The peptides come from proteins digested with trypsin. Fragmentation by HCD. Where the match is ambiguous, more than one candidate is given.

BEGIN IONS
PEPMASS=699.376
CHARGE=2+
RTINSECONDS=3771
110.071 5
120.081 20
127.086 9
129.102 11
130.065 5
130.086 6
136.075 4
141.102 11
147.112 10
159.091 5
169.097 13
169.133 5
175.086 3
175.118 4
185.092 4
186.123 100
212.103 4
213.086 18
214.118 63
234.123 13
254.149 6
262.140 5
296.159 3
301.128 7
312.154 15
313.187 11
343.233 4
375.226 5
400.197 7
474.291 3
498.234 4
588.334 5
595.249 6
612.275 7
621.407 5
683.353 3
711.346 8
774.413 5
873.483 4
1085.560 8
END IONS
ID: NVVPDVWNVLDK
Match confidence: 0.99
Mods: none; Formula: C64H100N16O19; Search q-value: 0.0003; Precursor neutral mass: 1396.737 Da; Order not shown by the fragments: N1-V2, P4-D5
Peaks accounted for: y1-18 (129.102) | y1-17 (130.086) | y1 (147.112) | immonium W (159.091) | int(PD-28) (185.092) | a2 (186.123) | int(PD) (213.086) | b2 (214.118) | y2 (262.140) | b3-17 (296.159) | int(WN) (301.128) | int(VPD) (312.154) | b3 (313.187) | y3 (375.226) | int(VWN) (400.197) | y4 (474.291) | int(PDVW) (498.234) | y5 (588.334) | int(PDVWN) (612.275) | int(PDVWNV) (711.346) | y6 (774.413) | y7 (873.483) | y9 (1085.560)